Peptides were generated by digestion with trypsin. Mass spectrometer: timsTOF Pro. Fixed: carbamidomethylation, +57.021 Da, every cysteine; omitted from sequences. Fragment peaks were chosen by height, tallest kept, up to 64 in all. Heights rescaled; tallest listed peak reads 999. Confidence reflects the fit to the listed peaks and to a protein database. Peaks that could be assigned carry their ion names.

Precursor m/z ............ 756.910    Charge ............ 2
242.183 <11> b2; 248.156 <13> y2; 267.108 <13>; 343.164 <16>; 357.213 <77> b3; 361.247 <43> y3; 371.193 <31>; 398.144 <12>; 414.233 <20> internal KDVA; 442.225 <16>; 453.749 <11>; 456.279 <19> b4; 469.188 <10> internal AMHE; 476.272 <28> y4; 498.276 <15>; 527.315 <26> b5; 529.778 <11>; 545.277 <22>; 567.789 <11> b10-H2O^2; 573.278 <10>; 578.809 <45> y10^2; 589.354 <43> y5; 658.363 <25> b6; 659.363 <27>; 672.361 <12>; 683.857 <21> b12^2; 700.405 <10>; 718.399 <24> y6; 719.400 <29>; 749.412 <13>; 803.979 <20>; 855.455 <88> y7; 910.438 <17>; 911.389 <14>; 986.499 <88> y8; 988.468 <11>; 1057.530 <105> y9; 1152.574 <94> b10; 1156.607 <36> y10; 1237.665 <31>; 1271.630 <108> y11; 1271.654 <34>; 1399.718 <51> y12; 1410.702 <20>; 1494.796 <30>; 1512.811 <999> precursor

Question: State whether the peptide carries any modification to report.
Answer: Nope.

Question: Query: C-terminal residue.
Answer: Lysine, symbol K.

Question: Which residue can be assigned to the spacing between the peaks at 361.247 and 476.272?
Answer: The difference is 115.025, which corresponds to aspartate (D), residue mass 115.027.

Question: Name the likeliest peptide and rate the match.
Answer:
1. LKDVAMHELDLTK (very strong)